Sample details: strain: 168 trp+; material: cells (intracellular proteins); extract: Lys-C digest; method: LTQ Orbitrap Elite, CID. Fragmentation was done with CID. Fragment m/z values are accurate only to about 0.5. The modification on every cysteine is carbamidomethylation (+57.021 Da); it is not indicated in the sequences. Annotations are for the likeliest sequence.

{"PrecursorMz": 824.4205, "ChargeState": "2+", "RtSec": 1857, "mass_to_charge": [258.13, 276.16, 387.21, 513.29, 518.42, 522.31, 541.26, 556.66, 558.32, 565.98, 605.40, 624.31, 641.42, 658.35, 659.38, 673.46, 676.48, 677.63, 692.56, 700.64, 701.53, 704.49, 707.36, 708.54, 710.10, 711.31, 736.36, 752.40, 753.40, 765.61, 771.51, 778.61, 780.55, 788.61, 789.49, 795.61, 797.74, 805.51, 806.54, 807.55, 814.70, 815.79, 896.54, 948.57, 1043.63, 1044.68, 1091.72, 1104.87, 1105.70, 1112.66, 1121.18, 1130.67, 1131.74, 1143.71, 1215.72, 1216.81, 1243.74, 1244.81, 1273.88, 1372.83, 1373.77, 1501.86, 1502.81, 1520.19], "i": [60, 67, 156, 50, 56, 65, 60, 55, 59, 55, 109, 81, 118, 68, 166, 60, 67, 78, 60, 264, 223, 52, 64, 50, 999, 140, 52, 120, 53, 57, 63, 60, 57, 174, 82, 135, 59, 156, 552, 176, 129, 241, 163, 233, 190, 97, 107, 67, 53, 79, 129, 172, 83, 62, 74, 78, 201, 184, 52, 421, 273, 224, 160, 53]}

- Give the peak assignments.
  710.10 y(12)²⁺, 1372.83 b(12), 1373.77 b(12)+i, 815.79 parent-H2O²⁺, 948.57 y(8), 1501.86 b(13), 1243.74 b(11), 1043.63 b(9), 1244.81 b(11)+i, 1130.67 b(10), 896.54 b(8), 1502.81 b(13)+i, 387.21 y(3)-H2O, 752.40 y(6), 605.40 y(5), 1044.68 b(9)+i, 1131.74 b(10)+i, 1112.66 b(10)-H2O, 1215.72 a(11), 276.16 y(2), 780.55 b(7)-NH3, 518.42 y(4), 565.98 b(10)²⁺, 753.40 y(6)+i, 1273.88 y(11)-NH3

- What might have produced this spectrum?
  #1 NDQSVRPVFSIEEK | 0.99

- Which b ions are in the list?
  b8, b9, b10, b11, b12 and b13.

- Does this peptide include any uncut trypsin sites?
  Missed sites: 0.

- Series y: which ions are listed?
  y2, y4, y5, y6, y8 and y12.

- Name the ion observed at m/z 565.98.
  m/z 565.98 is due to b(10)²⁺, that is, the first 10 residues (NDQSVRPVFS), charge 2+.